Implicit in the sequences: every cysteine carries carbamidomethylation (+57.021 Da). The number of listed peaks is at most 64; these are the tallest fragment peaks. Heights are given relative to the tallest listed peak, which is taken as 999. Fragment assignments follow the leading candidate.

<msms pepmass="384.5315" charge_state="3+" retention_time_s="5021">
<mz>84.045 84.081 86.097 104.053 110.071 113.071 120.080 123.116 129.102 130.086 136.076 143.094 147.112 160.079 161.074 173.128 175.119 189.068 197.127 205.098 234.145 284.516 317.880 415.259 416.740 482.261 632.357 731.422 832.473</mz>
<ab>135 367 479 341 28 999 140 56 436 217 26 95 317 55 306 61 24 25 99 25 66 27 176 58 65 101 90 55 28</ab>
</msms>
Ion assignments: [(84.05, "immonium E-H2O"), (84.08, "immonium K-NH3"), (86.10, "immonium L/I"), (104.05, "immonium M"), (129.10, "y1-H2O"), (130.09, "y1-NH3"), (147.11, "y1"), (161.07, "a2"), (189.07, "b2"), (416.74, "y7++"), (482.26, "y8++"), (632.36, "y5"), (731.42, "y6"), (832.47, "y7")]
Possible sequences: {"GMMTVKDIEK": 0.99}
Modified residues: none; Formula: C48H86N12O16S2; Precursor error: +0.0 ppm; Bonds covered: 5 of 9; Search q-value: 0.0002; Source protein: Inosine-5'-monophosphate dehydrogenase (guaB, Q88P22); Protein positions: 193-202; Precursor neutral mass: 1150.573 Da

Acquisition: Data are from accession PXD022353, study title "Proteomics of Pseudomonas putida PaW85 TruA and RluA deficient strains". The sample material stems from Pseudomonas putida KT2440. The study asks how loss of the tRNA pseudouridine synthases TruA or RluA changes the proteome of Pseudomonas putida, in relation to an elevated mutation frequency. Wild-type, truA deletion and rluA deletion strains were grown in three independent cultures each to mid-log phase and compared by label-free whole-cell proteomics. Conditions of this sample: strain: PaW85 (KT2440 isogenic); material: whole cells; genotype: rluA deletion; medium: M9 glucose + casamino acids; time: mid-log phase. The proteins underwent trypsin digestion. The experiment used LTQ Orbitrap XL as its mass spectrometer.